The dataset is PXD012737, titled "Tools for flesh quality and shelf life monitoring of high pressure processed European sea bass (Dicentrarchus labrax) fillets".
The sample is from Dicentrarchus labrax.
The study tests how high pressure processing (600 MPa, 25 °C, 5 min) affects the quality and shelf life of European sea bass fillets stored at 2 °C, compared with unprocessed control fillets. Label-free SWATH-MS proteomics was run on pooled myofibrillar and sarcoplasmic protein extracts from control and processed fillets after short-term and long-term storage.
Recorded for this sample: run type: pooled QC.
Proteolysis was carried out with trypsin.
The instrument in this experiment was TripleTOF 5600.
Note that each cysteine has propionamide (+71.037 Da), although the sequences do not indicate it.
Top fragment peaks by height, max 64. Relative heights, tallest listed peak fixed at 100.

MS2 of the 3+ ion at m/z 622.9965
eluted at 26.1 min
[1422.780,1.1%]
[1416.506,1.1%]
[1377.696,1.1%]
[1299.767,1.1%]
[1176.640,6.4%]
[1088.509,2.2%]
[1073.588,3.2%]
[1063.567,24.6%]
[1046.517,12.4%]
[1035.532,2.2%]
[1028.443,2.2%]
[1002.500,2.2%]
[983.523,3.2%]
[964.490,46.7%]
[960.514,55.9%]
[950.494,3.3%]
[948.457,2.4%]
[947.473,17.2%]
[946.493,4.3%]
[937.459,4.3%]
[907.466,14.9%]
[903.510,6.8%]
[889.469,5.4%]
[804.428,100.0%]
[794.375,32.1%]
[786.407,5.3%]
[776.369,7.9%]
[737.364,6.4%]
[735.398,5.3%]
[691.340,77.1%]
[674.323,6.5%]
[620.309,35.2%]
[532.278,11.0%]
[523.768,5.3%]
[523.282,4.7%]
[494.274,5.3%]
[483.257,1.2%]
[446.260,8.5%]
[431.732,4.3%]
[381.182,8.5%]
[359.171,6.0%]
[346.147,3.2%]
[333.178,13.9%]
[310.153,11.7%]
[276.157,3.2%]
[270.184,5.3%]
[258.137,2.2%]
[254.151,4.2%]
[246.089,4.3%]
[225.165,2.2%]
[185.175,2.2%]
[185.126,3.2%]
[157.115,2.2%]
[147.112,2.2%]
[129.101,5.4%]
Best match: TAHALENGLGVIACIGEK (very strong)
Molecular formula: C80H135N23O26S
Monoisotopic mass: 1865.9669 Da
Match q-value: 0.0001
Protein match: Triosephosphate isomerase (tpi1b, A0A8P4KHR7)
Position in protein: 112-129
Fragment ions:
  129.101 y1-H2O
  147.112 y1
  246.089 int AC
  270.184 int LGV
  276.157 y2
  310.153 b3
  333.178 y3
  381.182 b4
  446.260 y4
  494.274 b5
  523.282 b11-H2O²⁺
  523.768 b11-NH3²⁺
  532.278 b11²⁺
  620.309 y5
  674.323 y6-NH3
  691.340 y6
  735.398 y14-NH3²⁺
  737.364 b7
  776.369 b8-H2O
  786.407 y7-H2O
  794.375 b8
  804.428 y7
  889.469 b9-H2O
  903.510 y8
  907.466 b9
  946.493 b10-H2O
  947.473 b10-NH3
  960.514 y9
  964.490 b10
  1046.517 b11-NH3
  1063.567 b11
  1073.588 y10
  1176.640 b12